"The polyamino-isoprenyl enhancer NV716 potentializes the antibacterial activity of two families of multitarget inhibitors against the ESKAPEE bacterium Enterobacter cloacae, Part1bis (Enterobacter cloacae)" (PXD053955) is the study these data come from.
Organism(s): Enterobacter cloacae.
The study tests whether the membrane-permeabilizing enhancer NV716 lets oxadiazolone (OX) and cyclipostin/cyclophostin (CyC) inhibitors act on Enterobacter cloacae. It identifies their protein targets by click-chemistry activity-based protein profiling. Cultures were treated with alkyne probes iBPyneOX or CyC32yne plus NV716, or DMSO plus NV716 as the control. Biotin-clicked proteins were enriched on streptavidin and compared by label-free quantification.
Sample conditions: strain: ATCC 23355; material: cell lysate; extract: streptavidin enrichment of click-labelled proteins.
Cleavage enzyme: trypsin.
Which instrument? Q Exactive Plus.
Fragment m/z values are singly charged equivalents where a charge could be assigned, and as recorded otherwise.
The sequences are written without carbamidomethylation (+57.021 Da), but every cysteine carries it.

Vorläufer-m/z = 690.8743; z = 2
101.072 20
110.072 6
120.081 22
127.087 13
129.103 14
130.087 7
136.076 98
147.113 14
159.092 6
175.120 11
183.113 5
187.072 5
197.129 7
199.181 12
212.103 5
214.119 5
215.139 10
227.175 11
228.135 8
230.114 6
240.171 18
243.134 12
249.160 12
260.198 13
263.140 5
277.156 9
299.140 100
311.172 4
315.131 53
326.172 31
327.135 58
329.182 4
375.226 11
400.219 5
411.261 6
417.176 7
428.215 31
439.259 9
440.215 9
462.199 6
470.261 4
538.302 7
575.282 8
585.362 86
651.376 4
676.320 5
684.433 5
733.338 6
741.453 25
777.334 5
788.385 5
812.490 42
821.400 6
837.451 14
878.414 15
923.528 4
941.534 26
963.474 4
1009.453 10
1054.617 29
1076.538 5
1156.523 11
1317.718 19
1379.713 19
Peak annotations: y1+ (147.11); y2+ (260.20); y3+ (375.23); y5+ (585.36); y6+ (684.43); y7+ (741.45); y8+ (812.49); y9+ (941.53); y10+ (1054.62); b2+ (327.14); b3+ (440.22); y1-H2O+ (129.10); y1-NH3+ (130.09); y9-H2O+ (923.53); a2+ (299.14); internal VP (197.13); internal LE-CO (215.14); internal AGV (228.14); internal LE (243.13); internal YL-CO (249.16); internal YL (277.16); internal PID (326.17); internal PIDI (439.26); Imm-Y (136.08)
Assignment: YYLEAGVPIDIK
Probability: 0.99
Other candidates: none found
Modified residues: none | Calculated monoisotopic mass: 1379.7337 Da | Cleavages seen: 9 of 11 | Observed mass: 1379.734 Da | Residues whose order the peaks leave open: P8-I9